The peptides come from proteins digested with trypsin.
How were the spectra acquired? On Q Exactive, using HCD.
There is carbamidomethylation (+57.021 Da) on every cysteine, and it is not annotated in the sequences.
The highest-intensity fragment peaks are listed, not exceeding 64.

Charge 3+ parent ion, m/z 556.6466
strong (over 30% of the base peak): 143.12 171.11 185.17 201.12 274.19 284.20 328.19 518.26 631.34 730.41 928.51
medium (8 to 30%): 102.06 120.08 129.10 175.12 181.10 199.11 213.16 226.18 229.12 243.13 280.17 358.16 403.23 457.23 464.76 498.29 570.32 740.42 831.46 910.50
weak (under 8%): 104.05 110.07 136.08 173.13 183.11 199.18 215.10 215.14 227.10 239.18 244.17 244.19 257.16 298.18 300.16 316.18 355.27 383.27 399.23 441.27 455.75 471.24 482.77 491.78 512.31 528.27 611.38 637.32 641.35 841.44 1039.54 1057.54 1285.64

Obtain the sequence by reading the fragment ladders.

The precursor m/z of 556.6466 at charge 3+ translates to a neutral mass of 1666.918 Da.

In the y series, reading runs from the C-terminus and begins at water plus a proton (19.018):
y1 175.12: +156.10 = R
y2 274.19: +99.07 = V
y3 403.23: +129.04 = E
y4 518.26: +115.03 = D
y5 631.34: +113.08 = L/I
y6 730.41: +99.07 = V
y7 831.46: +101.05 = T
y8 928.51: +97.05 = P
MH+ - last y ion: 739.42 = a gap that this step does not resolve

The b series goes from the N-terminus, and its starting value is a proton (1.007):
b2 171.11: +170.10 = possibly A + V, or G + L/I (order not shown)
b3 284.20: +113.09 = L/I
b4 383.27: +99.07 = V
b5 498.29: +115.02 = D
b6 611.38: +113.09 = L/I
b7 740.42: +129.04 = E

What the steps support is <gap 170.10>LVDLEPTVLDEVR; they leave the rest open. Read L as L or I.

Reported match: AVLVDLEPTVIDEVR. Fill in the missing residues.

170.10 Da is AV, whose residues add up to 170.106.
The whole peptide comes to 1666.914 Da, against 1666.918 measured.

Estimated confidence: 0.99
Fragment annotation:
mz,ion
102.06,imm. E
143.12,a2
171.11,b2
173.13,internal TV-CO
175.12,y1
181.10,internal PT-H2O
183.11,internal TV-H2O
185.17,internal VL-CO
199.11,internal PT
201.12,internal TV
213.16,internal VL
215.10,internal VD
215.14,internal LE-CO
227.10,internal EP
229.12,internal DL
243.13,internal LE
257.16,y2-NH3
274.19,y2
280.17,internal PTV-H2O
284.20,b3
298.18,internal PTV
316.18,y5^2
328.19,internal LVD
355.27,a4
358.16,internal DLE
383.27,b4
403.23,y3
441.27,internal LVDL
455.75,y8-H2O^2
457.23,internal VDLE
464.76,y8^2
498.29,b5
518.26,y4
611.38,b6
631.34,y5
730.41,y6
740.42,b7
831.46,y7
910.50,y8-H2O
928.51,y8
1039.54,y9-H2O